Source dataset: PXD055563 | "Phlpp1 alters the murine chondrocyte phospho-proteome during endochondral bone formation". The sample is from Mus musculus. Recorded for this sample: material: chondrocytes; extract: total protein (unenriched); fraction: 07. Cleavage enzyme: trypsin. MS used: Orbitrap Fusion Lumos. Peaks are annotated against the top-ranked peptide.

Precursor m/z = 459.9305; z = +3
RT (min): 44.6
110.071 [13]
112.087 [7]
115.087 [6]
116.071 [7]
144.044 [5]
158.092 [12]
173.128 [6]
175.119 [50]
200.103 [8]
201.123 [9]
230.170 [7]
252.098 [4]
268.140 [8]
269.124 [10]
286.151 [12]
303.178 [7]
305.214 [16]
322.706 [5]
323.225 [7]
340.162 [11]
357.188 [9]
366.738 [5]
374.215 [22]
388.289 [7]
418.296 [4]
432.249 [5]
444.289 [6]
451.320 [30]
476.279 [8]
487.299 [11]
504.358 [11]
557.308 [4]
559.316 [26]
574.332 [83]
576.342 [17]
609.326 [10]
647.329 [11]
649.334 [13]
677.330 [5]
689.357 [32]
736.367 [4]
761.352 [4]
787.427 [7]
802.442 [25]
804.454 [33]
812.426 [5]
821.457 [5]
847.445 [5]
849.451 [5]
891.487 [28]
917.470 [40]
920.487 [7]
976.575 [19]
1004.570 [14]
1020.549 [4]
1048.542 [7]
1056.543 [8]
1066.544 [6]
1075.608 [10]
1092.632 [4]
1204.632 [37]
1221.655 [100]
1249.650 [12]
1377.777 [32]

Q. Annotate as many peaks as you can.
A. y1 (175.119), y2 (303.178), y3 (374.215), y4 (487.299), y5 (574.332), y6 (689.357), y7 (802.442), y8 (917.470), b2 (576.342), b4 (804.454), b5 (891.487), b6 (1004.570), b7 (1075.608), y1-NH3 (158.092), y2-NH3 (286.151), y3-NH3 (357.188), y5-NH3 (557.308), b2-NH3 (559.316), b4-NH3 (787.427), a6 (976.575), precursor (1377.777), internal SL-CO (173.128), internal AQ (200.103), internal SL (201.123), immonium R-NH3 (112.087), whole tag (305.214)

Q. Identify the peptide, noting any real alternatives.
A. (tmtpro)-RDIDSLAQR
Estimated confidence: 0.99

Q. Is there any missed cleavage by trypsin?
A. 1: after R1.

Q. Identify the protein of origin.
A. Protein ERGIC-53 (Lman1, Q9D0F3), residues 455 to 463.